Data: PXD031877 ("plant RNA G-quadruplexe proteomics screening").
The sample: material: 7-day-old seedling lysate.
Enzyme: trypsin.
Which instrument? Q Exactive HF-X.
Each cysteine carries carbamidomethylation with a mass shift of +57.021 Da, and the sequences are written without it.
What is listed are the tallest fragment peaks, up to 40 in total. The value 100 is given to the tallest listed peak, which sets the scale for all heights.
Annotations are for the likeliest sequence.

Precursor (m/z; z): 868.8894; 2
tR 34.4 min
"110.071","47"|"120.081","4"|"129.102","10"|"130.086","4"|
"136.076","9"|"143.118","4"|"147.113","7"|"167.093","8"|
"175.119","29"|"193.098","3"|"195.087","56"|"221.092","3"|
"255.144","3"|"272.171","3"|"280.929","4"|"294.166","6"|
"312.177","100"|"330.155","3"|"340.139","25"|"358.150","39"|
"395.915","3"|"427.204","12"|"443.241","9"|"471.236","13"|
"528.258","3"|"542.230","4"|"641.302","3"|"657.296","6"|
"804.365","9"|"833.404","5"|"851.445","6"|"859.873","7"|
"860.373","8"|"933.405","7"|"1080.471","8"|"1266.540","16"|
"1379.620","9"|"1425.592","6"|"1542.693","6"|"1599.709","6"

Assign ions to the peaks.
175.12 is y1, 312.18 is y2, 427.20 is y3, 542.23 is y4, 641.30 is y5, 1080.47 is y8, 1266.54 is y10, 1379.62 is y11, 1542.69 is y12, 1599.71 is y13, 195.09 is b2, 358.15 is b3, 471.24 is b4, 528.26 is b5, 657.30 is b6, 804.37 is b7, 933.41 is b8, 1425.59 is b12, 294.17 is y2-H2O, 340.14 is b3-H2O, 167.09 is a2, 330.16 is a3, 443.24 is a4, 859.87 is parent-H2O²⁺, 860.37 is parent-NH3²⁺, 193.10 is GY-CO internal, 221.09 is GY internal, 110.07 is Imm-H, 120.08 is Imm-F, 136.08 is Imm-Y

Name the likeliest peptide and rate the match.
HGYIGEFEYVDDHR
Conf.: 99%